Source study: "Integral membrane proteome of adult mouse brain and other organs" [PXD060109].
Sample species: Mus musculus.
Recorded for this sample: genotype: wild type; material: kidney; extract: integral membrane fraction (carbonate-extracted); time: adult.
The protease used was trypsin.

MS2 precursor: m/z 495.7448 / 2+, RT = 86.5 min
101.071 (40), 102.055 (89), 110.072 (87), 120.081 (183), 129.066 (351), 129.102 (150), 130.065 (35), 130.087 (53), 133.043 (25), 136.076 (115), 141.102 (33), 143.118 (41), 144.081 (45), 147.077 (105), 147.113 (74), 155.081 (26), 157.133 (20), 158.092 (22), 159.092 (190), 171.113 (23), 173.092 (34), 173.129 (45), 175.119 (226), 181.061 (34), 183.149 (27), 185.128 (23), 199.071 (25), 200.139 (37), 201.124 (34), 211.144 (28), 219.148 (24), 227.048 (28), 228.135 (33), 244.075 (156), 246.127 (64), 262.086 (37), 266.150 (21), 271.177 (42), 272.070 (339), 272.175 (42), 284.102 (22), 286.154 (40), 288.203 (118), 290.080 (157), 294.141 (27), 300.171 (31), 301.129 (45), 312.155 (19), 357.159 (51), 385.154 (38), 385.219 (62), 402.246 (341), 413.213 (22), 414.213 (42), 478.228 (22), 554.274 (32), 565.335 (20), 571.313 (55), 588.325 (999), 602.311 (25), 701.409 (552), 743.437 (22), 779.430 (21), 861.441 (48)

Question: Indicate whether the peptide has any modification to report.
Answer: Yes, the peptide is modified: carbamidomethylation on C2.

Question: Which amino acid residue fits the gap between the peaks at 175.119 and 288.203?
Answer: That is a gap of 113.084, so it matches leucine or isoleucine (L/I) (residue mass 113.084).

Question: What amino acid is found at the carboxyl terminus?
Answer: The residue is arginine (R).

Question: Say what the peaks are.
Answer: [(175.119, "y1"), (288.203, "y2"), (402.246, "y3"), (588.325, "y4"), (701.409, "y5"), (861.441, "y6"), (290.080, "b2"), (158.092, "y1-17"), (271.177, "y2-17"), (385.219, "y3-17"), (286.154, "y4-17^2+"), (272.070, "b2-18"), (385.154, "b3-18"), (102.055, "a1"), (262.086, "a2"), (200.139, "int. NI-28"), (228.135, "int. NI"), (272.175, "int. IW-28"), (300.171, "int. IW"), (301.129, "int. WN"), (414.213, "int. IWN"), (133.043, "immonium C(cam)"), (159.092, "immonium W")]

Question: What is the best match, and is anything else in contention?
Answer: EC[+57.0215]IWNIR
How sure: 99%

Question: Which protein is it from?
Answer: Cubilin (Cubn, Q9JLB4), residues 1416 to 1422.

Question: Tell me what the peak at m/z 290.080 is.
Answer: That's b2 at m/z 290.080, in other words the first 2 residues (EC), charge 1+.